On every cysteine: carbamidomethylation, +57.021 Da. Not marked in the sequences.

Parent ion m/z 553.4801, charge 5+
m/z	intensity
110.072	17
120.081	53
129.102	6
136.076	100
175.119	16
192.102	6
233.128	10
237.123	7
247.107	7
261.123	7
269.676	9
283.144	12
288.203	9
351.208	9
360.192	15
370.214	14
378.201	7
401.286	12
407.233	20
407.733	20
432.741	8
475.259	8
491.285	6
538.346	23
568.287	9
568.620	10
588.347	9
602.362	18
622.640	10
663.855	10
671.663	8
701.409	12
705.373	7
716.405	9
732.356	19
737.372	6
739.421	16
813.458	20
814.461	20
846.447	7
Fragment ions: 136.076 -> Imm-Y; 120.081 -> Imm-F; 602.362 -> y6; 110.072 -> Imm-H; 175.119 -> y1; 739.421 -> y7; 360.192 -> b3-18; 370.214 -> y7^2+; 568.620 -> y15^3+ 13C; 622.640 -> y16^3+; 233.128 -> int PY-28; 663.855 -> y12^2+; 288.203 -> y2; 568.287 -> y15^3+; 671.663 -> y17^3+; 261.123 -> int PY; 237.123 -> a2; 378.201 -> b3; 705.373 -> y13-64^2+; 247.107 -> b2-18; 491.285 -> b4; 737.372 -> y13^2+
Interpretation: YTLLPYFYTQM(ox)HEAHIHGGTVIR [confident, 98%]
Modifications: oxidation on M11 | Monoisotopic mass: 2762.3639 Da | Precursor error: +0.1 ppm | Intensity explained: 61% | Bonds covered: 11 of 22 | Protein: Sucrase-isomaltase, intestinal (Sis, F8VQM5) | Protein positions: 1578-1600 | Taxon: Mus musculus | Stretches of unproven order: Y1-L3, P5-Y6, T9-Q10, H12-I16, G18-V21

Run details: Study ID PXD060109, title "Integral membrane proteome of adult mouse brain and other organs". Source species: Mus musculus. Experimental condition: genotype: wild type; material: intestine; extract: integral membrane fraction (carbonate-extracted); time: adult. Proteins were subjected to digestion with trypsin.